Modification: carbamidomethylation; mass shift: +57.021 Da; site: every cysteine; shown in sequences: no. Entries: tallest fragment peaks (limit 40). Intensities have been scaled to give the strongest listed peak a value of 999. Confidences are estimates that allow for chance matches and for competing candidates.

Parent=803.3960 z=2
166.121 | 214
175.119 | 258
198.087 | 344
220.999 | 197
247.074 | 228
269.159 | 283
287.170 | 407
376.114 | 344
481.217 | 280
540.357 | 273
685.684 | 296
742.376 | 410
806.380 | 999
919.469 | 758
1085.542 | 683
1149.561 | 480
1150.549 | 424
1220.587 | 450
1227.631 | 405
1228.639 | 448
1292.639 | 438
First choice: GTGVAATELGLM(ox)AGADR (90%)
Modified residues: oxidation on M12
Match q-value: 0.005
Species: Pseudomonas aeruginosa
Order not shown by the fragments: G1-A5, T7-E8, G10-D16
Peak annotations: y1 (175.12); b3-H2O (198.09); y8 (806.38); y9 (919.47); y11 (1149.56); y12 (1220.59); y13-CH4SO (1227.63); y13-CH4SO 13C (1228.64)

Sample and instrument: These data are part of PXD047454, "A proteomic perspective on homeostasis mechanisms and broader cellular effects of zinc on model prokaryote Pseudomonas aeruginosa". Sample from Pseudomonas aeruginosa PAO1. Sample conditions: material: cells; medium: M9 minimal medium; time: 16 h (mid-log phase). The proteins underwent trypsin digestion. Source instrument: Q Exactive.